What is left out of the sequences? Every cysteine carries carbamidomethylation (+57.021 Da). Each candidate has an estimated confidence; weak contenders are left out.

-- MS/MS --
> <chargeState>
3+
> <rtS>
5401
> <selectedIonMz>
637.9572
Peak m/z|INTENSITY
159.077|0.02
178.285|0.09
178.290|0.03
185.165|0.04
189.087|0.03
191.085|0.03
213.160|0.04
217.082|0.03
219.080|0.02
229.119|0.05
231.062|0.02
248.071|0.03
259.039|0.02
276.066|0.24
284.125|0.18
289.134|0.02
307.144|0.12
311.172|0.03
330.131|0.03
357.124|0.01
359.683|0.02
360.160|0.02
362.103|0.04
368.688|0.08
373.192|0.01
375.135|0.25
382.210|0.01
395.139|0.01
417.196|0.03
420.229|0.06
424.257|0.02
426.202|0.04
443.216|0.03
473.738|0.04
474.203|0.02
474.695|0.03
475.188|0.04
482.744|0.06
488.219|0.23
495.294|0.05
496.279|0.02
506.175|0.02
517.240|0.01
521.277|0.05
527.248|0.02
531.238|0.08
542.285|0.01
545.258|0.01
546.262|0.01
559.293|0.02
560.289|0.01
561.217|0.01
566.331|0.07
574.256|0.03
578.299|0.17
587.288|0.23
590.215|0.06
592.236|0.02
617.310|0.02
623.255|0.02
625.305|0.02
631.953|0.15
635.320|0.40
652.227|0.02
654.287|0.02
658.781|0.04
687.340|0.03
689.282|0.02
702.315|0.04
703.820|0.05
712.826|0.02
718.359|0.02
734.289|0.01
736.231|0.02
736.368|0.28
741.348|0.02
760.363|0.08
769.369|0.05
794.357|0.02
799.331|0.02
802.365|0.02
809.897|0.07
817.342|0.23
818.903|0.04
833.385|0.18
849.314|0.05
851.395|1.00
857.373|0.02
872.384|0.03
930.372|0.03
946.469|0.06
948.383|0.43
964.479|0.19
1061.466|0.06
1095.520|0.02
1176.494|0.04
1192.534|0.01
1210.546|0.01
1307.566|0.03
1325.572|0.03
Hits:
1. DCVLVDDMIDTGGTLCK	99%
Molecular formula: C77H130N20O30S3; Monoisotopic mass: 1910.8424 Da; Error: +3.9 ppm; Explained intensity: 82%; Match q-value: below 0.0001; Protein match: Ribose-phosphate pyrophosphokinase (prs, P0A719); Taxon: Escherichia coli
Annotated peaks: 307.144 y2, 420.229 y3, 521.277 y4, 578.299 y5, 635.320 y6, 736.368 y7, 368.688 y7++, 851.395 y8, 426.202 y8++, 964.479 y9, 482.744 y9++, 1095.520 y10, 1210.546 y11, 1325.572 y12, 712.826 y13++, 769.369 y14++, 818.903 y15++, 276.066 b2, 375.135 b3, 488.219 b4, 587.288 b5, 702.315 b6, 817.342 b7, 948.383 b8, 1061.466 b9, 1176.494 b10, 289.134 y2-H2O, 560.289 y5-H2O, 617.310 y6-H2O, 718.359 y7-H2O, 359.683 y7-H2O++, 833.385 y8-H2O, 417.196 y8-H2O++, 946.469 y9-H2O, 473.738 y9-H2O++, 1192.534 y11-H2O, 1307.566 y12-H2O, 654.287 y12-H2O++, 703.820 y13-H2O++, 760.363 y14-H2O++, 809.897 y15-H2O++, 357.124 b3-H2O, 799.331 b7-H2O, 930.372 b8-H2O, 248.071 a2, 559.293 a5, 631.953 prec-H2O+++, 159.077 TG internal, 185.165 VL-CO internal, 189.087 DT-CO internal, 213.160 VL internal, 217.082 DT internal, 229.119 ID internal, 231.062 DD internal, 330.131 VDD internal, 360.160 DMI internal, 362.103 DDM internal, 373.192 CVL internal, 443.216 LVDD internal, 475.188 DDMI internal

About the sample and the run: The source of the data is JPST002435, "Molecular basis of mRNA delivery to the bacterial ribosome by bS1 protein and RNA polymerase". The sample derives from Escherichia coli. Peptides were generated by digestion with trypsin. Run on Orbitrap Fusion Lumos, fragmented with HCD.